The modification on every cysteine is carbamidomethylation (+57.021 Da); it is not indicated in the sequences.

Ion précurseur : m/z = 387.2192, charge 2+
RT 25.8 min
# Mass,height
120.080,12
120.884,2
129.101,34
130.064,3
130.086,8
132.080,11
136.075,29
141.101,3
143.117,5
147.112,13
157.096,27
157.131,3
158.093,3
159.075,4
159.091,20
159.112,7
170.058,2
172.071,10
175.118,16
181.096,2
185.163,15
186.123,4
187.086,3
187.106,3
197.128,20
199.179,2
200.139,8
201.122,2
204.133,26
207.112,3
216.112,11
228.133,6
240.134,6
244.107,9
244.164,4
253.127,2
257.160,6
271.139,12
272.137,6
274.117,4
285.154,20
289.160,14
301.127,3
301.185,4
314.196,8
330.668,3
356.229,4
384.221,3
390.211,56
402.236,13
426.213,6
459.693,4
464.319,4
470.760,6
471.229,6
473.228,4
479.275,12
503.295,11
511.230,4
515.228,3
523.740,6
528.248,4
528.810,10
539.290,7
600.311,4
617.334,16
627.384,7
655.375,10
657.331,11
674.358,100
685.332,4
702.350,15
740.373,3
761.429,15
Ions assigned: y6 = 674.358, y3 = 390.211, a2 = 129.101, b2 = 157.096, y2 = 204.133, internal GNI = 285.154, immonium W = 159.091, y5 = 617.334, y1 = 147.112, b3 = 271.139, internal WG-CO = 216.112, y6-NH3 = 657.331, y4 = 503.295, internal GN = 172.071, internal WG = 244.107, y1-NH3 = 130.086, internal NI-CO = 200.139, internal NI = 228.133, internal GNIW = 471.229, a4 = 356.229, y2-H2O = 186.123, y5-NH3 = 600.311, y2-NH3 = 187.106, b4 = 384.221, b3-H2O = 253.127
Potential peptides:
1. VGNIWGK 0.99
Modifications: none | Calculated monoisotopic mass: 772.4232 Da | Precursor mass error: +0.9 ppm | Intensity explained: 55% | Bond coverage: 6 of 6 | Protein: Ankyrin repeat and KH domain-containing protein mask-1 (mask-1, Q21920) | Location: 2207-2213 | Taxon: Caenorhabditis elegans | Observed mass: 772.424 Da | Order taken from the database: none

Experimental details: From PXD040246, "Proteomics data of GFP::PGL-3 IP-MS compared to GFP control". Organism of origin: Caenorhabditis elegans. Sample conditions: material: embryos; treatment: heat stress (26 °C); extract: GFP-Trap immunoprecipitation. Protease for the digest: trypsin. Instrument: Orbitrap Exploris 480, HCD.